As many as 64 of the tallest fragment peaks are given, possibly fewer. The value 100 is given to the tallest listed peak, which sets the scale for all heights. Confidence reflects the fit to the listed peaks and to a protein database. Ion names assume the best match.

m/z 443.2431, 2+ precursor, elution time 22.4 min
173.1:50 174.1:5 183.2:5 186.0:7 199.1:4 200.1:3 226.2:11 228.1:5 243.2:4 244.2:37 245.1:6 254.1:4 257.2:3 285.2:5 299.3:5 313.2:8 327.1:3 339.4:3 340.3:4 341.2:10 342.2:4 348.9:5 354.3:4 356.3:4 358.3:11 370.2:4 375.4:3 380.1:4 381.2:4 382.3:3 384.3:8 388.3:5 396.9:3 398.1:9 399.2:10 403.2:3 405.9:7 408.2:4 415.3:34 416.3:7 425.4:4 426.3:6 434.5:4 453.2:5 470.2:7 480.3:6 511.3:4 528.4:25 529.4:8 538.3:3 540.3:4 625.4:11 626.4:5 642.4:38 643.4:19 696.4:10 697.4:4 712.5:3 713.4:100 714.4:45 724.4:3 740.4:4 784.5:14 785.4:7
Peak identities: y7 = 713.4 | b2 = 173.1 | y7 isotope = 714.4 | y6 = 642.4 | y2 or b3 = 244.2 | y4 = 415.3 | y5 or b6 = 528.4 | y6 isotope = 643.4 | y8 = 784.5 | y2-H2O or b3-H2O = 226.2 | b7-NH3 or y6-NH3 = 625.4 | y3 or b4 = 358.3 | y7-NH3 = 696.4 | y3-NH3 or b4-NH3 = 341.2 | y4-NH3 = 398.1 | y8 isotope = 785.4 | y4 isotope = 416.3 | b5-H2O = 453.2 | y7-NH3 isotope = 697.4
Call: TAANLGNPK, probability 99%
Modifications: none | Molecular formula: C37H64N12O13 | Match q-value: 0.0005 | Residues the ladder does not order: N4-L5, G6-K9

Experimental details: Conditions of this sample: organism: enrichment culture (Acetobacterium wieringae and Comamonas sp.); material: cells; medium: H2/bicarbonate minimal medium; treatment: isoprene; time: 10 days. The protease here was trypsin. Precursors were fragmented using HCD; instrument: Orbitrap Fusion Lumos. The fragment scans are low resolution (about ±0.5 m/z).